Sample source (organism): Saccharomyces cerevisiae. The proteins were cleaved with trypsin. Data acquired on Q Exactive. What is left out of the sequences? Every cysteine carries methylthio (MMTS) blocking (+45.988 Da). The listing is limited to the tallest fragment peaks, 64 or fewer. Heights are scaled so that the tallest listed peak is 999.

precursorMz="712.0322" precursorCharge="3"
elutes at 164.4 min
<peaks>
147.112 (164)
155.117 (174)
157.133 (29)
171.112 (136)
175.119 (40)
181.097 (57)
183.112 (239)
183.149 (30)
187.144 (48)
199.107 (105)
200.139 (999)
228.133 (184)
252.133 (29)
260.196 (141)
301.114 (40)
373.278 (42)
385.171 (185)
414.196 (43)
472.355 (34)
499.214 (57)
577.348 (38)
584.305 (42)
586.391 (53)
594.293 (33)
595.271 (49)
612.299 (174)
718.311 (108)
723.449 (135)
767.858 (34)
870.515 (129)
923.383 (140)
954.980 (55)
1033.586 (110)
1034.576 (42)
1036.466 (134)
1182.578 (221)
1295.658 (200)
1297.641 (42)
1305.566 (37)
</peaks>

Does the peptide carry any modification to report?
No reportable modification.

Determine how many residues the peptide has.
Residues: 18.

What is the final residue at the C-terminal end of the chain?
Lysine (K).

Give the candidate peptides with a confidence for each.
NLPTADNLLCYFHNVILK
Confidence in the match: 99%

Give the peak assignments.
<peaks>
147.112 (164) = y(1)
155.117 (174) = ?
157.133 (29) = ?
171.112 (136) = internal-PT-CO
175.119 (40) = ?
181.097 (57) = internal-PT-H2O
183.112 (239) = ?
183.149 (30) = ?
187.144 (48) = y(3)²⁺
199.107 (105) = internal-PT
200.139 (999) = a(2)
228.133 (184) = b(2)
252.133 (29) = ?
260.196 (141) = y(2)
301.114 (40) = internal-ADN
373.278 (42) = y(3)
385.171 (185) = internal-PTAD
414.196 (43) = internal-ADNL
472.355 (34) = ?
499.214 (57) = internal-PTADN
577.348 (38) = ?
584.305 (42) = a(6)
586.391 (53) = y(5)
594.293 (33) = b(6)-H2O
595.271 (49) = b(6)-NH3
612.299 (174) = b(6)
718.311 (108) = ?
723.449 (135) = y(6)
767.858 (34) = ?
870.515 (129) = y(7)
923.383 (140) = ?
954.980 (55) = ?
1033.586 (110) = y(8)
1034.576 (42) = ?
1036.466 (134) = ?
1182.578 (221) = y(9)
1295.658 (200) = y(10)
1297.641 (42) = ?
1305.566 (37) = ?
</peaks>

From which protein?
Protein ICE2 (ICE2, P40499), residues 288 to 305.